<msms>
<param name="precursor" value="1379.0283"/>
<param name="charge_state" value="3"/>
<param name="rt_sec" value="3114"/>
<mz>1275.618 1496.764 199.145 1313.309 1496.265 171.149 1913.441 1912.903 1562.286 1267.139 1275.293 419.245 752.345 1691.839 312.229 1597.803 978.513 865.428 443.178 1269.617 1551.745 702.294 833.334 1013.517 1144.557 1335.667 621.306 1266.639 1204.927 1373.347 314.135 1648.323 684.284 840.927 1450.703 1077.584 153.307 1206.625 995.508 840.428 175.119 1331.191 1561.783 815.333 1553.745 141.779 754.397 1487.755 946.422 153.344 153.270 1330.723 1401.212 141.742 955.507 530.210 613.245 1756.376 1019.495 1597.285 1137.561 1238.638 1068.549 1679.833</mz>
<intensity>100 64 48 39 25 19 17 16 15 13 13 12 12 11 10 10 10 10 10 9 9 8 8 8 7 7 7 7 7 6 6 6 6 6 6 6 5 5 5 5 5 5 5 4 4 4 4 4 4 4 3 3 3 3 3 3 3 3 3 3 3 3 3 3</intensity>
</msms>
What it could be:
1. VVLPDTESTAMPSFKGPLEVEVEKTDEEVLLMSDLMR - confident
Molecular formula: C180H296N42O62S3; Calculated monoisotopic mass: 4134.0462 Da; Error: +4.1 ppm; Bonds covered: 19 of 36; Protein's organism: Methanococcus maripaludis; Neutral mass: 4134.063 Da; Order not shown by the fragments: P4-E7, S8-T9, P12-K15, G16-E23, S33-D34, L35-M36
Fragment matches:
ion	m/z
a2	171.149
y1	175.119
b2	199.145
b3	312.229
internal PDT	314.135
y3	419.245
internal PDTE	443.178
internal PDTES	530.210
y5	621.306
y6	752.345
b7	754.397
y14++	840.428
y14++ iso1	840.927
y7	865.428
y8	978.513
b10-H2O	995.508
b10	1013.517
y9	1077.584
b11	1144.557
y10	1206.625
y22++	1266.639
y22++ iso1	1267.139
y34+++	1275.293
y11	1335.667
parent-NH3+++	1373.347
y12	1450.703
y26-NH3++	1487.755
y26++	1496.265
y26++ iso1	1496.764
y13	1551.745
y27++	1561.783
y27++ iso1	1562.286
y28++	1597.285
y14	1679.833

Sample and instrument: The study's record names Nitratidesulfovibrio vulgaris str. Hildenborough and Methanococcus maripaludis S2. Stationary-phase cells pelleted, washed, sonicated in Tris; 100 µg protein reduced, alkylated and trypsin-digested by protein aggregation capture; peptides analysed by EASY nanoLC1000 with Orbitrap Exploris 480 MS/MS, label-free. Recorded for this sample: treatment: monoculture; material: whole cells; medium: CCMA medium, anaerobic, 37 °C; time: stationary phase. Protein digestion was performed with trypsin. MS/MS on Orbitrap Exploris 480, fragmentation by HCD.